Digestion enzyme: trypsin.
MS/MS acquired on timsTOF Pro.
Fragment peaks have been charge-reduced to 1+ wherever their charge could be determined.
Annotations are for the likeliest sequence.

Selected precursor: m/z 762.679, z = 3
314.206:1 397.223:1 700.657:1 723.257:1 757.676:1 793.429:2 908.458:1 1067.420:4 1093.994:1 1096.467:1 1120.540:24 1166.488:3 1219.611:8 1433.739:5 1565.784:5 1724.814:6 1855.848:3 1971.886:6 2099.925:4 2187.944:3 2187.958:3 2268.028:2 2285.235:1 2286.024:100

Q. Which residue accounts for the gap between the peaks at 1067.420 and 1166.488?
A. The gap equals 99.068 and corresponds to valine (V), which has a residue mass of 99.068.

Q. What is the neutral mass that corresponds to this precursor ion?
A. The neutral mass is 2285.015 Da, from (m/z − 1.00728) × 3.

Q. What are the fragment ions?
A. 793.429 [y7], 397.223 [y7++], 908.458 [y8], 1120.540 [y10], 1219.611 [y11], 1433.739 [y12], 1724.814 [y14], 1855.848 [y15], 2099.925 [y17], 1093.994 [y18++], 1067.420 [b8], 1166.488 [b9], 2286.024 [precursor]

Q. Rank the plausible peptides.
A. VSEDMC(+57.02)MK(+86.04)VPDDPEHLAAR
Estimated confidence: 90%

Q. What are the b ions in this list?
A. b8 and b9.

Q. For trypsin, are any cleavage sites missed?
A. The peptide contains none.

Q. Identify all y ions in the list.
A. y7, y8, y10, y11, y12, y14, y15, y17 and y18.

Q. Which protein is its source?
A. Lambda-crystallin homolog (Cryl1, Q99KP3), residues 280 to 298.